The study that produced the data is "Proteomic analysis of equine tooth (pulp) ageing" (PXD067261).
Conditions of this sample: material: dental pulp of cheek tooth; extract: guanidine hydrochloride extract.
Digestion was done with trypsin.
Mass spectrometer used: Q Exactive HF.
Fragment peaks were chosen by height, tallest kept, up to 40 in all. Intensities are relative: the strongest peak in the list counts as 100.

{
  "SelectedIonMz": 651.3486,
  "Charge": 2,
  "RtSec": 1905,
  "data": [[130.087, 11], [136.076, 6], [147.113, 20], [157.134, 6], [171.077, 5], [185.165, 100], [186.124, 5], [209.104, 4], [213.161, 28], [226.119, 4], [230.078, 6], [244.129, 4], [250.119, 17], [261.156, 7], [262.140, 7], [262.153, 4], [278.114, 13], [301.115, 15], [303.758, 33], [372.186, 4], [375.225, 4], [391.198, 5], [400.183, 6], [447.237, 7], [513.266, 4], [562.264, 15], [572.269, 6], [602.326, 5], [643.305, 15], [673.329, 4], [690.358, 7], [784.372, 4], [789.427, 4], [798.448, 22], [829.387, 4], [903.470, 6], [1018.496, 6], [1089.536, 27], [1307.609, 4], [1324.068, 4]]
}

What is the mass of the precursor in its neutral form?
By the relation M = (m/z − 1.00728) × 2, M is 1300.683 Da.

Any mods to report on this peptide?
No, none.

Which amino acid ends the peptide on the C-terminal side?
That is lysine (K).

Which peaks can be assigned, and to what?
{"147.113": "y1", "261.156": "y2", "447.237": "y3", "562.264": "y4", "690.358": "y5", "789.427": "y6", "903.470": "y7", "1018.496": "y8", "1089.536": "y9", "213.161": "b2", "513.266": "b5", "130.087": "y1-NH3", "244.129": "y2-NH3", "673.329": "y5-NH3", "185.165": "a2", "230.078": "DN internal", "301.115": "ADN internal", "400.183": "ADNV internal"}

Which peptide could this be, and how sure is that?
1. VIADNVKDWNK	0.99

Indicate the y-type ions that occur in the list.
y1, y2, y3, y4, y5, y6, y7, y8 and y9.

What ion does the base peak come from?
The peak at m/z 185.165 is the ion a2, which here means the first 2 residues (VI), charge 1+, minus CO.